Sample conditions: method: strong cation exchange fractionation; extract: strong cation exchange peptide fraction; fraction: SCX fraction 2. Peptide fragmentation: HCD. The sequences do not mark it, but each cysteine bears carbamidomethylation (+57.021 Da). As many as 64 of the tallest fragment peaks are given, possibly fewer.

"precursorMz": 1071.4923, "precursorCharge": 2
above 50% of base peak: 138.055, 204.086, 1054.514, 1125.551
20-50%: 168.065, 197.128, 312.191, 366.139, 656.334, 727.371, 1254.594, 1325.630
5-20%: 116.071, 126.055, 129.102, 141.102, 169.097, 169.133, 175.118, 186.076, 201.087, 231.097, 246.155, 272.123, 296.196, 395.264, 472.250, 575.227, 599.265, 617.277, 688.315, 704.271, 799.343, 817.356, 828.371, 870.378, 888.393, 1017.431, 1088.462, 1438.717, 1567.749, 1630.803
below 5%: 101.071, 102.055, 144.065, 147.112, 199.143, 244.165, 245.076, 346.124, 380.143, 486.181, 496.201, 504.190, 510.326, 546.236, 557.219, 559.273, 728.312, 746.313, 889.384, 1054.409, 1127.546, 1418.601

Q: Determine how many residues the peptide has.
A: 21 residues long.

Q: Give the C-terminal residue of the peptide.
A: R (arginine).

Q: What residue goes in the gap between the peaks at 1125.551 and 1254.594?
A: Subtraction gives 129.043, which matches the residue mass of glutamate (E) (129.043).

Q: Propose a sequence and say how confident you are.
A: AEASSEELAEAPTEAPSPEAR
Confidence: very high, 99%

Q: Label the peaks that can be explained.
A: 102.06: imm E | 141.10: int AP-CO | 169.10: int AP | 175.12: y1+ | 201.09: b2+ | 231.10: int TE | 246.16: y2+ | 272.12: b3+ | 346.12: int SEE | 472.25: y4+ | 557.22: b6-H2O+ | 575.23: b6+ | 656.33: y6+ | 704.27: b7+ | 727.37: y7+ | 799.34: b8-H2O+ | 817.36: b8+ | 870.38: b9-H2O+ | 888.39: b9+ | 1017.43: b10+ | 1054.51: y10+ | 1088.46: b11+ | 1125.55: y11+ | 1254.59: y12+ | 1325.63: y13+ | 1438.72: y14+ | 1567.75: y15+

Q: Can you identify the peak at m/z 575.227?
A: m/z 575.227: b6+, the first 6 residues (AEASSE), charge 1+.

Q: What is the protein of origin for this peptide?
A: Scaffold attachment factor B1 (SAFB, Q15424), residues 328 to 348 (not unique: other genes encoding it, 1).

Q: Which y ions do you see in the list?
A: y1, y2, y4, y6, y7, y10, y11, y12, y13, y14 and y15.